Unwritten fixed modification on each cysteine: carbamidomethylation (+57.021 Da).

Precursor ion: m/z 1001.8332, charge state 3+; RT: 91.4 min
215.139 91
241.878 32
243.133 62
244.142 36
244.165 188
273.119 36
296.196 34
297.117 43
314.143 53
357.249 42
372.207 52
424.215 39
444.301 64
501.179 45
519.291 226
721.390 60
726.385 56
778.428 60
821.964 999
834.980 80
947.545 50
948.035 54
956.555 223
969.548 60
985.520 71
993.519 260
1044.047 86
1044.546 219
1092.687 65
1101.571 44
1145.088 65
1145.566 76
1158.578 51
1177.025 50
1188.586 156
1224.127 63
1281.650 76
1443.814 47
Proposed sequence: ELAQNASSDTPMDPVTFIQTLPSDLRR as its M+1 isotope (fairly high)
PTMs: none | Species: Homo sapiens | Order not shown by the fragments: E1-L2, A3-N5, P11-D13, P14-L21, P22-D24, L25-R27
Fragment matches: [(215.139, "a2"), (243.133, "b2"), (273.119, "int NAS"), (314.143, "int AQN"), (372.207, "y6²⁺"), (424.215, "b4-H2O"), (444.301, "y3"), (726.385, "y6-NH3"), (821.964, "y14²⁺"), (993.519, "y17²⁺"), (1044.047, "y18²⁺"), (1044.546, "y18²⁺ isotope"), (1101.571, "y19²⁺"), (1145.088, "y20²⁺"), (1188.586, "y21²⁺"), (1224.127, "y22²⁺")]

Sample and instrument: Material from Homo sapiens was analysed. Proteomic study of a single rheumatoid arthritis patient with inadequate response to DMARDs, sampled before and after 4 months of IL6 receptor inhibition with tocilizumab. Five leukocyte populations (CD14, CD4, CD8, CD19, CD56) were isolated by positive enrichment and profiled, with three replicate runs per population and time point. Sample details: clinical group: rheumatoid arthritis; material: CD56+ NK cells; treatment: tocilizumab; time: 4 months; method: LC-MS/MS Q Exactive. Digest: trypsin. Fragmentation technique: HCD.